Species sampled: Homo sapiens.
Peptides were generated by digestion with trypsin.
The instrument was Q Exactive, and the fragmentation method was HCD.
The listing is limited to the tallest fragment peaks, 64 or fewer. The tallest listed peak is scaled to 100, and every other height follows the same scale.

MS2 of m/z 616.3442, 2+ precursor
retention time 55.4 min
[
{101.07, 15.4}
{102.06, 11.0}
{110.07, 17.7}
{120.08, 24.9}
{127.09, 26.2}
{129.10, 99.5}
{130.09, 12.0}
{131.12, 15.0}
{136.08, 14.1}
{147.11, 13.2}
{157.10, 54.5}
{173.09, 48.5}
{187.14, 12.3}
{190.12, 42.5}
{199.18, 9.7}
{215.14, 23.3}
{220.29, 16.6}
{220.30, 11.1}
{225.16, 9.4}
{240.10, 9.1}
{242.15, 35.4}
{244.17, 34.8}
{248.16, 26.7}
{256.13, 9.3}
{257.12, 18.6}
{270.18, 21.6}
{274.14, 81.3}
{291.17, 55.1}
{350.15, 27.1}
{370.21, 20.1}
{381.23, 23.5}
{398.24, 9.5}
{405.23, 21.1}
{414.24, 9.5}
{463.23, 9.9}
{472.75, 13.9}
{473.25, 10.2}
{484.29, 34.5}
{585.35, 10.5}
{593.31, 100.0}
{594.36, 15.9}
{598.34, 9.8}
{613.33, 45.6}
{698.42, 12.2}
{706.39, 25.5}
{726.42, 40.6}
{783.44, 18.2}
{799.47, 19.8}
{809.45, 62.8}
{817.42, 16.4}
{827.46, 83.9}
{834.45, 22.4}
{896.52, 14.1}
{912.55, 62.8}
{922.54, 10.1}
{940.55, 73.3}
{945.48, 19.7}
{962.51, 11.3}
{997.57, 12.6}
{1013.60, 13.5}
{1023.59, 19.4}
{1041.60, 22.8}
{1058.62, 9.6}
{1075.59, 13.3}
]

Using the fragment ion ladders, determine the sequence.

A neutral mass of 1230.674 Da follows from the precursor at m/z 616.3442 with charge 2+.

y series, reading in from the C-terminus, initial value water plus a proton (19.018):
y1 147.11: +128.09 = K
y2 244.17: +97.06 = P
y3 381.23: +137.06 = H
y5 593.31: +212.08 = possibly D + P
y6 706.39: +113.08 = L/I
y7 834.45: +128.06 = Q
y8 962.51: +128.06 = Q
y9 1075.59: +113.08 = L/I
MH+ exceeds the last y ion by 156.09, corresponding to possibly R, or G + V

Here is the b series, read from the N-terminus and starting from a proton (1.007):
b(n) 157.10: +156.09 = possibly R, or G + V
b(n) 270.18: +113.08 = L/I
b(n) 398.24: +128.06 = Q

Reading, N- to C-terminus: [gap 156.09]LQQL[gap 212.08]HPK (unresolved stretches are given as masses). L = Leu or Ile.

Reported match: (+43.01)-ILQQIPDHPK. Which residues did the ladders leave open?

(+43.01)-I weighs 156.090, for the gap of 156.09.
PD weighs 212.080, for the gap of 212.08.
The peptide's calculated mass is 1230.672 Da.

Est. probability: 85%
Interpreted peaks: 147.11 y1+ +K, 244.17 y2+ +P, 381.23 y3+ +H, 593.31 y5+ +PD, 706.39 y6+ +I, 834.45 y7+ +Q, 962.51 y8+ +Q, 1075.59 y9+ +L, 157.10 b1+ +(+43.01)-I, 270.18 b2+ +L, 398.24 b3+ +Q, 130.09 y1-NH3+, 817.42 y7-NH3+, 945.48 y8-NH3+, 472.75 y8-H2O++, 473.25 y8-NH3++, 129.10 a1+, 350.15 int(PDH), 370.21 int(LQQ), 463.23 int(IPDH), 101.07 immonium Q, 110.07 immonium H